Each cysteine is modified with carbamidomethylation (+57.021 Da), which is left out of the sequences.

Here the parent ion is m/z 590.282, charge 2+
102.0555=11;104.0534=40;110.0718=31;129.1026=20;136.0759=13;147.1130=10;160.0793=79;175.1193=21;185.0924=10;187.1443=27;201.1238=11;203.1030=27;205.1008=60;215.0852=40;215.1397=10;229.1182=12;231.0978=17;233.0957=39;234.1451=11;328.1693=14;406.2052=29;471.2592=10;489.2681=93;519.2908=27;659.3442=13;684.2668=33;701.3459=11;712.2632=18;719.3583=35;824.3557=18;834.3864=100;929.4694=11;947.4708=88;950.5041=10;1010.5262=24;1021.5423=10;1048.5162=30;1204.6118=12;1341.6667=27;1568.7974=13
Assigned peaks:
  147.1130 y1+ +K
  234.1451 y2+ +S
  489.2681 y5+ +PSA
  719.3583 y7+ +ET
  834.3864 y8+ +D
  947.4708 y9+ +L
  1048.5162 y10+ +T
  233.0957 b2+ +MT
  129.1026 y1-H2O+
  471.2592 y5-H2O+
  701.3459 y7-H2O+
  215.0852 b2-H2O+
  328.1693 b3-H2O+
  205.1008 a2+
  185.0924 int(PS)
  187.1443 int(TL-CO)
  201.1238 int(LD-CO)
  203.1030 int(ET-CO)
  215.1397 int(TL)
  229.1182 int(LD)
  231.0978 int(ET)
  102.0555 E immonium
  104.0534 M immonium
Candidate: MTLDETPSASK, probability 99%
Mods: none
Elemental formula: C48H82N12O20S
Theoretical neutral mass: 1178.5489 Da
Matched intensity: 65%
Bonds covered: 7 of 10
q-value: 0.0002
From protein: Intraflagellar transport protein IFT88, putative (Tb11.55.0006, Q386Y0)
Residues: 261-271
Precursor neutral mass: 1178.549 Da

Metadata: Organism(s): Trypanosoma brucei. Recorded for this sample: material: cells; time: bloodstream form. Protein cleavage by trypsin. For these measurements the instrument was Q Exactive. Where isotope peaks gave a fragment's charge, it was converted to its singly charged m/z.